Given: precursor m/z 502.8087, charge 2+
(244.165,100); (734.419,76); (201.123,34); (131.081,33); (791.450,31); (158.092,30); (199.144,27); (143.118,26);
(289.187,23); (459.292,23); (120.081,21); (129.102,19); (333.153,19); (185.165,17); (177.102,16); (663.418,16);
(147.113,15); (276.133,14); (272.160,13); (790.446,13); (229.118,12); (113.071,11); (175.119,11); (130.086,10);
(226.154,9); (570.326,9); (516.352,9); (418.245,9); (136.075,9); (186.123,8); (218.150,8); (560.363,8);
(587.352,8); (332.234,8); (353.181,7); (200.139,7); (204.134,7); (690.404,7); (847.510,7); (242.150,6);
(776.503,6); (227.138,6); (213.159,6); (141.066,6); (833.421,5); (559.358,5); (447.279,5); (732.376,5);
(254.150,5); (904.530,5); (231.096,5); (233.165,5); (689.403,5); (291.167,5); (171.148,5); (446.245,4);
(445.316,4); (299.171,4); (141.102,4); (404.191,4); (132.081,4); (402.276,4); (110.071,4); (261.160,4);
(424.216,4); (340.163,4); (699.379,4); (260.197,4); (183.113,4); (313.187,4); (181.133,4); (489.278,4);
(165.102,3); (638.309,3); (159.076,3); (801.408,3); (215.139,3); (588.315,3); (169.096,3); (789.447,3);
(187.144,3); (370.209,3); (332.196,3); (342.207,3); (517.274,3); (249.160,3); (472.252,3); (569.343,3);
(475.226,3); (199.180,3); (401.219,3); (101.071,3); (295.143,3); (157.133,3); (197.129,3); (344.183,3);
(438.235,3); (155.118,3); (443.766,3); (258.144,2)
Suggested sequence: DIIFAIK[+57.0215]K (prob. 40%) / another sequence or form (prob. 60%)
Annotation: 120.08 is imm. F | 129.10 is y1-H2O | 130.09 is y1-NH3 | 147.11 is y1 | 201.12 is a2 | 229.12 is b2 | 332.23 is y2 | 342.21 is b3 | 445.32 is y3 | 489.28 is b4 | 516.35 is y4 | 663.42 is y5 | 776.50 is y6

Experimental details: Species: Equus caballus. Conditions of this sample: material: embryo (conceptus). The peptides come from proteins digested with trypsin. Peptides were fragmented with HCD and the spectra were recorded on Q Exactive HF.